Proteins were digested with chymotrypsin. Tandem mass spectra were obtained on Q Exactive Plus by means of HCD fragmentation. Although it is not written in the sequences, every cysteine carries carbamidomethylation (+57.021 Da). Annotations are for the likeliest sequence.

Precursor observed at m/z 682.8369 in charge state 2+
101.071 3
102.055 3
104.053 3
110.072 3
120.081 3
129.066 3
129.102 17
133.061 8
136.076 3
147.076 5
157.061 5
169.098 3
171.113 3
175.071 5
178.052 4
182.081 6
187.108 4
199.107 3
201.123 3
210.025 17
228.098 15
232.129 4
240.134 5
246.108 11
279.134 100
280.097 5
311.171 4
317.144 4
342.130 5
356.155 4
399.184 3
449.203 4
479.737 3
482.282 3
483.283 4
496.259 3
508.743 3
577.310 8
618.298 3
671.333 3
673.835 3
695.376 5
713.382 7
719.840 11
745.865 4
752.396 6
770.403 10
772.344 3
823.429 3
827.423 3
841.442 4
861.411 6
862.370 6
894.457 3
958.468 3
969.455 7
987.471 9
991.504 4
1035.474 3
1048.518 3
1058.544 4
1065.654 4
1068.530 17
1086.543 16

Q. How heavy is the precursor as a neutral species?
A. 1363.659 Da = 2 × (m/z − 1.00728).

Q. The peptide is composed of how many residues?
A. It has 14 residues.

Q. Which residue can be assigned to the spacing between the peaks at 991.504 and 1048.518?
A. Subtraction gives 57.014, which matches the residue mass of glycine (G) (57.021).

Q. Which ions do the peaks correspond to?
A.
m/z 101.071: AG-CO internal
m/z 102.055: immonium E
m/z 129.066: AG internal
m/z 136.076: immonium Y
m/z 147.076: a(2)
m/z 157.061: b(2)-H2O
m/z 169.098: SV-H2O internal
m/z 171.113: PT-CO internal
m/z 175.071: b(2)
m/z 182.081: y(1)
m/z 187.108: SV internal
m/z 199.107: PT internal
m/z 228.098: b(3)-H2O
m/z 246.108: b(3)
m/z 279.134: y(2)
m/z 317.144: b(4)
m/z 356.155: b(5)-H2O
m/z 399.184: PTAE internal
m/z 496.259: y(9)++
m/z 673.835: prec-H2O++
m/z 772.344: b(9)
m/z 894.457: y(8)
m/z 969.455: b(11)-H2O
m/z 987.471: b(11)
m/z 991.504: y(9)
m/z 1048.518: y(10)
m/z 1058.544: a(12)
m/z 1068.530: b(12)-H2O
m/z 1086.543: b(12)

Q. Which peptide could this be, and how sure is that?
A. SSAAGPTAEKSVPY 0.99

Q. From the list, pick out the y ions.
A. y1, y2, y8, y9 and y10.

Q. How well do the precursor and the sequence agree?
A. From the calculated m/z, 682.8383, an error of -2.0 ppm follows.

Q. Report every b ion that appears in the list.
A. b2, b3, b4, b9, b11 and b12.

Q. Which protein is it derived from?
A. Sarcosine dehydrogenase, mitochondrial (SARDH, Q9UL12), residues 29 to 42.